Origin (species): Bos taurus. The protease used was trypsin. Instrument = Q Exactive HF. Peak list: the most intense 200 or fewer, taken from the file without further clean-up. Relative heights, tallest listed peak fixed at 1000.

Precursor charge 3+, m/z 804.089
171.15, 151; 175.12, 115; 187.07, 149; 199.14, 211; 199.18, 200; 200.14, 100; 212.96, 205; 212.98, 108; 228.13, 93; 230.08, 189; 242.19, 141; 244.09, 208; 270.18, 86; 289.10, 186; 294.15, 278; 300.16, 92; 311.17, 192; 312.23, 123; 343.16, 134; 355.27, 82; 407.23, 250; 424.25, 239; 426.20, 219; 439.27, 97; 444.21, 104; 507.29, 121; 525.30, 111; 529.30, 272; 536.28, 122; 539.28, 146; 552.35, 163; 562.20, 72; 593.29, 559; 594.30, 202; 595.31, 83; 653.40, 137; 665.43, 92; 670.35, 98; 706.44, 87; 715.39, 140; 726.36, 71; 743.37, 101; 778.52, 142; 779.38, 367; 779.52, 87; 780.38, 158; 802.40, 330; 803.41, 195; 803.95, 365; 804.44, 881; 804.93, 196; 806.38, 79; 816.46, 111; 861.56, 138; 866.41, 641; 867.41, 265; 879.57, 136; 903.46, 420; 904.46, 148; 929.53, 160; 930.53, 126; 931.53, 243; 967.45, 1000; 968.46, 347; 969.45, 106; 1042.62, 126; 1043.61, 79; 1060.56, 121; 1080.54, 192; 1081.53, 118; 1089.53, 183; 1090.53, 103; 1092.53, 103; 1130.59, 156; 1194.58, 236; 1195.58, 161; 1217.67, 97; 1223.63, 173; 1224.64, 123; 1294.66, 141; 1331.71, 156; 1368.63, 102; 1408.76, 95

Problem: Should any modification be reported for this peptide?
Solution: Yes, it is modified: propionamide on C11 and oxidation on M20.

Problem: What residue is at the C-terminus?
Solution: The residue is lysine (K).

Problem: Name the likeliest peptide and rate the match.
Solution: LLKPGGVLTYC[+71.0371]NLTSWGELM[+15.9949]K, 99%

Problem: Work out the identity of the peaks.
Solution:
int(GE): 187.07
a2: 199.18
int(NL): 228.13
int(LK): 242.19
int(GVL): 270.18
int(C[+71.0371]N): 289.10
y2: 294.15
int(PGGV): 311.17
b3: 355.27
y3: 407.23
int(PGGVL): 424.25
int(PGGVLT): 525.30
y5-CH4SO: 529.30
y4: 536.28
y5: 593.29
y5 M+1: 594.30
b7: 665.43
b8: 778.52
y6: 779.38
y6 M+1: 780.38
b9-H2O: 861.56
y7: 866.41
y7 M+1: 867.41
b9: 879.57
y8-CH4SO: 903.46
y8-CH4SO M+1: 904.46
y8: 967.45
y8 M+1: 968.46
b10: 1042.62
b10 M+1: 1043.61
y9: 1080.54
y19(2+): 1092.53
y10-CH4SO: 1130.59
y10: 1194.58
y10 M+1: 1195.58
y11: 1368.63

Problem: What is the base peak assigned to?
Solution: The peak at m/z 967.45 is assigned to y8, which represents the last 8 residues (TSWGELMK), charge 1+.